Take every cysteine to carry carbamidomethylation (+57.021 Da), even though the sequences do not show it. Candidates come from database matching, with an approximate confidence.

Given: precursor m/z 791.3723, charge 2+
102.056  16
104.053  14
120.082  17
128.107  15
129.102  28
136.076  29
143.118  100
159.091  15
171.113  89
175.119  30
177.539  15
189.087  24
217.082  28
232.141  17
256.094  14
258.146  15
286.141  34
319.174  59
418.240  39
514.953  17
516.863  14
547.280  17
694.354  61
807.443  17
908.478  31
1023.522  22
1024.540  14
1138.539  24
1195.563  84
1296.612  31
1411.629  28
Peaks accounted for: 175.119 = y1 +R; 232.141 = y2 +G; 319.174 = y3 +S; 418.240 = y4 +V; 547.280 = y5 +E; 694.354 = y6 +F; 807.443 = y7 +I; 908.478 = y8 +T; 1023.522 = y9 +D; 1138.539 = y10 +D; 1195.563 = y11 +G; 1296.612 = y12 +T; 1411.629 = y13 +D; 171.113 = b2 +VA; 286.141 = b3 +D; 143.118 = a2; 258.146 = a3; 189.087 = int(DT-CO); 217.082 = int(DT); 102.056 = imm(E); 120.082 = imm(F)
Top candidate: VADTGDDTIFEVSGR, probability 99%
Modifications: none | Elemental formula: C66H104N18O27 | Monoisotopic mass: 1580.7318 Da | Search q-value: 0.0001 | Protein: Large ribosomal subunit assembly factor BipA (typA, Q0K9D1) | Taxon: Cupriavidus necator

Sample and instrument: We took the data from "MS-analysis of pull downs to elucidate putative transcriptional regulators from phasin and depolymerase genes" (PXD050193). Source organism: Cupriavidus necator H16. Sample conditions: strain: Re2058/pCB113 (derived from H16); material: promoter pull-down eluate from crude protein extract; medium: mineral salts medium with canola oil and urea; treatment: promoter DNA pull-down. The digesting enzyme was trypsin. Mass spectrometer: Q Exactive HF. These are deconvoluted peaks, so an ion of higher charge, the precursor included, can appear at its 1+ m/z.